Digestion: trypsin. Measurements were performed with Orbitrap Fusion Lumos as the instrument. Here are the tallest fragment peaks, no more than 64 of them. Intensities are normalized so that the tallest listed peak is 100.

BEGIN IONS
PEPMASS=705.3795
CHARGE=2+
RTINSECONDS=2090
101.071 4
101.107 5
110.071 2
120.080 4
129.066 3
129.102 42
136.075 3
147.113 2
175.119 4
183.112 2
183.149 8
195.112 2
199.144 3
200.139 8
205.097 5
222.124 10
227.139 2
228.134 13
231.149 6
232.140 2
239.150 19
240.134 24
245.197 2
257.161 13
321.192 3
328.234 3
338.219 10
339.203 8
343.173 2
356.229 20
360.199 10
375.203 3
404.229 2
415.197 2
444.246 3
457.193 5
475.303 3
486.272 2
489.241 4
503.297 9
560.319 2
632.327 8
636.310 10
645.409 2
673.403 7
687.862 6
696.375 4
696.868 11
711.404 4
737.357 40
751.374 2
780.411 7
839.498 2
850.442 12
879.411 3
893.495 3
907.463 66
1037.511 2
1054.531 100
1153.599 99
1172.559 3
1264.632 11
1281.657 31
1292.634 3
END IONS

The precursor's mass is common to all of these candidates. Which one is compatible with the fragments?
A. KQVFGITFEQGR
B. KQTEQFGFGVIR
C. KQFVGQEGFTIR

(A)
Tally of matched b and y ions: 16 for A, 4 for B and 9 for C.

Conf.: near certain
Peak identities: y1 = 175.119, y2 = 232.140, y3 = 360.199, y4 = 489.241, y5 = 636.310, y6 = 737.357, y7 = 850.442, y8 = 907.463, y9 = 1054.531, y10 = 1153.599, y11 = 1281.657, b2 = 257.161, b3 = 356.229, b4 = 503.297, b5 = 560.319, b6 = 673.403, y3-NH3 = 343.173, y9-NH3 = 1037.511, y11-NH3 = 1264.632, y11-H2O^2 = 632.327, b2-H2O = 239.150, b2-NH3 = 240.134, b3-H2O = 338.219, b3-NH3 = 339.203, b4-NH3 = 486.272, a1 = 101.107, a3 = 328.234, a4 = 475.303, a6 = 645.409, precursor-H2O^2 = 696.375, precursor-NH3^2 = 696.868, internal QV-CO = 200.139, internal FG = 205.097, internal QV = 228.134, internal QVF = 375.203, Imm-Q = 101.071, Imm-F = 120.080